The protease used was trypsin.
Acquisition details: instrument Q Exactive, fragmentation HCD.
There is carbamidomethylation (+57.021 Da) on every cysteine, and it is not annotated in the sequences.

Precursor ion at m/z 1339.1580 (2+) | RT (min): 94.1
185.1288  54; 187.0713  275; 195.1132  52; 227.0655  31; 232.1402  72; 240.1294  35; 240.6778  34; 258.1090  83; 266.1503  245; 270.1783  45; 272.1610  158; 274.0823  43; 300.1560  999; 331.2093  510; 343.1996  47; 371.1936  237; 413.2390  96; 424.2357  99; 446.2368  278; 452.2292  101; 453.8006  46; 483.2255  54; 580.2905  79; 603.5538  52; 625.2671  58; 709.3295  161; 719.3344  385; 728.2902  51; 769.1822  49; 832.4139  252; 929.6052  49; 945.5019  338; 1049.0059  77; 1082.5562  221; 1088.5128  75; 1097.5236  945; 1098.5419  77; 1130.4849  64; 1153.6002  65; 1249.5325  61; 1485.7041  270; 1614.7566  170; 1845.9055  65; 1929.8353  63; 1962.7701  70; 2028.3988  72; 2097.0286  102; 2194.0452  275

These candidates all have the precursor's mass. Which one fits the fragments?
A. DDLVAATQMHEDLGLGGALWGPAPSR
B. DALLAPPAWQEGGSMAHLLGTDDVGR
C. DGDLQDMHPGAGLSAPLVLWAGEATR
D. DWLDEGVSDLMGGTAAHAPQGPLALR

B, DALLAPPAWQEGGSMAHLLGTDDVGR.

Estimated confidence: secure, 99%
Assigned peaks: {"y2": 232.1402, "y3": 331.2093, "y4": 446.2368, "y7": 719.3344, "y8": 832.4139, "y9": 945.5019, "y10": 1082.5562, "y11": 1153.6002, "y15": 1485.7041, "y16": 1614.7566, "y20 2+": 1049.0059, "y21": 2194.0452, "y21 2+": 1097.5236, "b2": 187.0713, "b3": 300.1560, "b4": 413.2390, "b18": 1845.9055, "y21-H2O 2+": 1088.5128, "a3": 272.1610, "int AL": 185.1288, "int PP": 195.1132, "int QE": 258.1090, "int APP": 266.1503, "int PPAW": 452.2292, "int PPAWQ": 580.2905, "int PPAWQE": 709.3295}